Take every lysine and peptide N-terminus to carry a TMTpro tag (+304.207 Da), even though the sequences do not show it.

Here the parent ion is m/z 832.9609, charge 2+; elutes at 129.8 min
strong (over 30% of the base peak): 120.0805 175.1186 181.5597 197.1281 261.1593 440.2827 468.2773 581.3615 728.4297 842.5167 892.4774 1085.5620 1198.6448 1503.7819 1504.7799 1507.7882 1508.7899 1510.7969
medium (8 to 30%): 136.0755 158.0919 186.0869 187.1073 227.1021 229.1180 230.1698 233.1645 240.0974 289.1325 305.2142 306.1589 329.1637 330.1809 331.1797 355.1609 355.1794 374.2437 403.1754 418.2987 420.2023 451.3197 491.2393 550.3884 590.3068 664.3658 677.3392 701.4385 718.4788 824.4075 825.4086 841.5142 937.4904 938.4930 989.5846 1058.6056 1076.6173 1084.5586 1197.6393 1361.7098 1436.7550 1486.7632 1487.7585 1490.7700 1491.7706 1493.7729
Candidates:
- YLFIFSVANMR (99%)
PTMs: only the fixed ones
Calculated mass: 1663.9081 Da
Error: -0.5 ppm
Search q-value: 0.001
From protein: mRNA turnover protein 4 homolog (MRTO4, Q9UKD2)
Protein positions: 39-49
Assigned peaks:
* 175.1186 = y1
* 306.1589 = y2
* 420.2023 = y3
* 491.2393 = y4
* 590.3068 = y5
* 677.3392 = y6
* 824.4075 = y7
* 937.4904 = y8
* 1084.5586 = y9
* 1197.6393 = y10
* 468.2773 = b1
* 581.3615 = b2
* 728.4297 = b3
* 841.5142 = b4
* 158.0919 = y1-NH3
* 289.1325 = y2-NH3
* 403.1754 = y3-NH3
* 440.2827 = a1
* 374.2437 = internal-LFI
* 120.0805 = Imm-F
* 136.0755 = Imm-Y
* 305.2142 = intact tag
* 938.4930 = y8 isotope

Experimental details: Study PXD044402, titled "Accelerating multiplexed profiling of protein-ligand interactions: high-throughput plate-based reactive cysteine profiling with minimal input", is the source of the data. The analysed material came from Homo sapiens. The study develops a plate-based, low-input, 18-plex TMT reactive cysteine profiling platform and uses it to screen electrophile libraries and covalent drugs for cysteine engagement in native human cell proteomes. Compound-treated lysates are labelled with a desthiobiotin iodoacetamide probe, multiplexed with TMT, enriched on streptavidin and analysed by LC-MS/MS. The sample: strain: HEK293T; material: cell lysate; extract: DBIA-labelled cysteine peptides, streptavidin enrichment. Enzymatic digestion was performed using trypsin. The measurements used Orbitrap Eclipse as the mass spectrometer and HCD for fragmentation.